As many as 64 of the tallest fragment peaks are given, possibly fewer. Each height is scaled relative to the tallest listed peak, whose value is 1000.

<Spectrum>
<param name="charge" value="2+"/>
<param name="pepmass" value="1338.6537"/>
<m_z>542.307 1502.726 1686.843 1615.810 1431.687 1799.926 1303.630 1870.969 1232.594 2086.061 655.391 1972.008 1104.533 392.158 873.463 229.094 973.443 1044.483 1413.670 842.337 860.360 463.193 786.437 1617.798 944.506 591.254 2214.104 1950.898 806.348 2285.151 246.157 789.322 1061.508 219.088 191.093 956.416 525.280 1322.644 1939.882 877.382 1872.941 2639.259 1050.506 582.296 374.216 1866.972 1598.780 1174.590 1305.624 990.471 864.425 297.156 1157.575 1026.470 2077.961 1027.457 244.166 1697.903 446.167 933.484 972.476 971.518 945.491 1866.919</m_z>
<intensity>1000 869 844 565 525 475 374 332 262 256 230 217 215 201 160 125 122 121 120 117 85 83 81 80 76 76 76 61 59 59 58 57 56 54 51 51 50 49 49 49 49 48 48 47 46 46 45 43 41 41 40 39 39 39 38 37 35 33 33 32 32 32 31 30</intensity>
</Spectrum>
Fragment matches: 229.094 b2 | 246.157 y2 | 297.156 internal PAQ | 374.216 y3 | 392.158 b3 | 446.167 b4-NH3 | 463.193 b4 | 525.280 y5-NH3 | 542.307 y5 | 591.254 b5 | 655.391 y6 | 786.437 y7 | 789.322 b7-NH3 | 806.348 b7 | 860.360 b8-NH3 | 873.463 y8 | 877.382 b8 | 944.506 y9 | 973.443 b9-NH3 | 990.471 b9 | 1044.483 b10-NH3 | 1061.508 b10 | 1104.533 y10 | 1174.590 b11 | 1232.594 y11 | 1303.630 y12 | 1413.670 y13-H2O | 1431.687 y13 | 1502.726 y14 | 1598.780 y15-NH3 | 1615.810 y15 | 1686.843 y16 | 1799.926 y17 | 1870.969 y18 | 1972.008 y19 | 2086.061 y20 | 2214.104 y21 | 2285.151 y22
Leading candidate: NNYAQNTALALAQAQC(+57.02)ASMLPAQAR
Confidence: almost certain, 99%
Chemical formula: C111H182N36O37S2
Calculated mass: 2675.2908 Da
Matched intensity: 87%
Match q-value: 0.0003
Protein: NAD-specific glutamate dehydrogenase (gdhB2, A0ABY3Z564)
Protein positions: 1259-1283
Taxon: Streptomyces rimosus
Order not shown by the fragments: P21-A22, A24-R25

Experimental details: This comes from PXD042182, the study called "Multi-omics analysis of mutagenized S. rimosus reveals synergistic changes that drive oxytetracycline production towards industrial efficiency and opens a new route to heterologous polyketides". The sample under study is from Streptomyces rimosus subsp. rimosus. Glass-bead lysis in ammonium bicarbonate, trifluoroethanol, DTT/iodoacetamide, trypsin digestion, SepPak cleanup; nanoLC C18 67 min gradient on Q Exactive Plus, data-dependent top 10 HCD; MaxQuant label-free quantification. Proteins were subjected to digestion with trypsin. Where isotope peaks gave a fragment's charge, it was converted to its singly charged m/z.